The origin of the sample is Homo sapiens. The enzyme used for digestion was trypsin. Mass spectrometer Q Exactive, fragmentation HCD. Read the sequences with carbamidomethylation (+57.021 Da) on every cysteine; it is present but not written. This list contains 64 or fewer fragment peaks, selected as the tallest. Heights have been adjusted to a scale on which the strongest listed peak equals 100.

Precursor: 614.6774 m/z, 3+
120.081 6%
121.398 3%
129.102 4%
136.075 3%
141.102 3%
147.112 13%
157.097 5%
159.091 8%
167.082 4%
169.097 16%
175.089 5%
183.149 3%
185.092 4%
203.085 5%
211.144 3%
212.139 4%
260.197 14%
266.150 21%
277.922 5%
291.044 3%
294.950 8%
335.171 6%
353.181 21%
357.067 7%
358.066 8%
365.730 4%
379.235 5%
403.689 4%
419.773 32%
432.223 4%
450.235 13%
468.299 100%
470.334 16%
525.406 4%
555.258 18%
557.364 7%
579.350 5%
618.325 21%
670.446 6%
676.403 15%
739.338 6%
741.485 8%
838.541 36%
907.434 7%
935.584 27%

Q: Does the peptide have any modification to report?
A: No modification to report.

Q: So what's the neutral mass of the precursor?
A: It comes to 1841.010 Da, via (m/z − 1.00728) × 3.

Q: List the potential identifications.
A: MASPPAPSPAPPAISPIIK
Confidence: 99%

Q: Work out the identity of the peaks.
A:
mz,ion
129.102,y1-H2O+
141.102,internal PA-CO
147.112,y1+
157.097,internal SP-CO
167.082,internal SP-H2O
169.097,internal PA
175.089,a2+
183.149,internal PI-CO
185.092,internal SP
203.085,b2+
211.144,internal PI
260.197,y2+
266.150,internal PPA
353.181,internal ASPP
379.235,internal PPAI
419.773,y8++
450.235,internal PPAPS
468.299,y9++
470.334,y4+
555.258,b6+
557.364,y5+
579.350,internal PAISPI
670.446,y6+
739.338,b8+
741.485,y7+
838.541,y8+
907.434,b10+
935.584,y9+